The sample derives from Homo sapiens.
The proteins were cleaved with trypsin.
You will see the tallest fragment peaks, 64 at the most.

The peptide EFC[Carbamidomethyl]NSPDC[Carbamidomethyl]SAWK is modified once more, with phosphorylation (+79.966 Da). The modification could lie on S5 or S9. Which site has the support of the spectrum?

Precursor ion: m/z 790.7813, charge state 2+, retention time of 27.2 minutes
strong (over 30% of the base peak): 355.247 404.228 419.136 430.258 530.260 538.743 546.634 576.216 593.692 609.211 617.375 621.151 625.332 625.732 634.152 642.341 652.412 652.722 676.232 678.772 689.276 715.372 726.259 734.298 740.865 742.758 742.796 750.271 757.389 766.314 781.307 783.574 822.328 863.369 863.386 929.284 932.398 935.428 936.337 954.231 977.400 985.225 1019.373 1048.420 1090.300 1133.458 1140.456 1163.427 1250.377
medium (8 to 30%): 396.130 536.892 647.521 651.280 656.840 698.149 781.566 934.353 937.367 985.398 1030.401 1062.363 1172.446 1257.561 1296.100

Site assignment: S5 (EFC[Carbamidomethyl]NS[Phospho]PDC[Carbamidomethyl]SAWK). y6 at 766.314, y7 at 863.369 and b8 at 1090.300 can be matched with the modification on S5, but not with it on S9.

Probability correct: 0.99
Peak labels:
ion	m/z
y3	404.228
b3-18	419.136
y10(2+)	652.722
y11(2+)	726.259
y6	766.314
y7	863.369
y8-98	932.398
b8	1090.300